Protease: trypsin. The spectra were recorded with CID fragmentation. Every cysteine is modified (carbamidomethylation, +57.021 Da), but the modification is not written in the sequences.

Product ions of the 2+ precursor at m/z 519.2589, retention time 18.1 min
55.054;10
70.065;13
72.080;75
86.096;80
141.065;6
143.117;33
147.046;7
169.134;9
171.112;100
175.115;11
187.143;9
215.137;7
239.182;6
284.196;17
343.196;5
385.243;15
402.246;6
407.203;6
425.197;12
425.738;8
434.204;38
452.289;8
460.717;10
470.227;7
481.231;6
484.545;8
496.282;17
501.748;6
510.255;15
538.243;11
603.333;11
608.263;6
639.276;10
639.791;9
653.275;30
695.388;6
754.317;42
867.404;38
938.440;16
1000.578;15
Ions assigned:
  175.115 y1 +R
  407.203 y3 +TM
  538.243 y4 +M
  653.275 y5 +D
  754.317 y6 +T
  867.404 y7 +L
  434.204 y7(2+)
  938.440 y8 +A
  171.112 b2 +VA
  284.196 b3 +L
  385.243 b4 +T
  425.197 y7-18(2+)
  460.717 y8-18(2+)
  143.117 a2
  510.255 parent-18(2+)
  187.143 internal-LT-28
  215.137 internal-LT
  72.080 V immonium
  86.096 L/I immonium
Matches:
  VALTDMTMR | firm
Formula: C42H76N12O14S2; Calculated monoisotopic mass: 1036.5045 Da; Mass error: -1.2 ppm; Explained intensity: 76%; Bonds covered: 7 of 8; Precursor neutral mass: 1036.503 Da